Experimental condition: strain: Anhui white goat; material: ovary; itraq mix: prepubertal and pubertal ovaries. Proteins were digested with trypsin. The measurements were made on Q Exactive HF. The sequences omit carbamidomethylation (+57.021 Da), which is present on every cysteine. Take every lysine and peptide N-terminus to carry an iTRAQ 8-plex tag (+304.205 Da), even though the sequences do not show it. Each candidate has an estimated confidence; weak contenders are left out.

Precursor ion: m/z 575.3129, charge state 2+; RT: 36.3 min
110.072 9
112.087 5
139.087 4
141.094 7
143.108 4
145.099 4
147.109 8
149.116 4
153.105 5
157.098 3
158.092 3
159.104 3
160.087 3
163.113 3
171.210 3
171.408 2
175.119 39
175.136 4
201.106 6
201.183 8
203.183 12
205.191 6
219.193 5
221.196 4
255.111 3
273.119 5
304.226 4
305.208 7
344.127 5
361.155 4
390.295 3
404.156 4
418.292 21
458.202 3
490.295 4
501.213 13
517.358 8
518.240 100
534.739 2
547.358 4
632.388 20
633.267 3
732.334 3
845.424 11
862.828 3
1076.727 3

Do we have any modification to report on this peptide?
The answer is no.

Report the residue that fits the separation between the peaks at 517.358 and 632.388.
Gap 115.030: aspartate (D), residue mass 115.027.

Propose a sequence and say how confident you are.
LVDPMDR
Estimated confidence: 90%

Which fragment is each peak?
* 175.12 = y(1)+
* 518.24 = y(4)+
* 633.27 = y(5)+
* 732.33 = y(6)+
* 418.29 = b(1)+
* 517.36 = b(2)+
* 632.39 = b(3)+
* 158.09 = y(1)-NH3+
* 273.12 = y(2)-NH3+
* 404.16 = y(3)-NH3+
* 501.21 = y(4)-NH3+
* 344.13 = int(DPM)
* 112.09 = Imm-R-NH3

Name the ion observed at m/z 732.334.
Peak at m/z 732.334, assigned y(6)+: the last 6 residues (VDPMDR), charge 1+.

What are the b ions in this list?
b1, b2 and b3.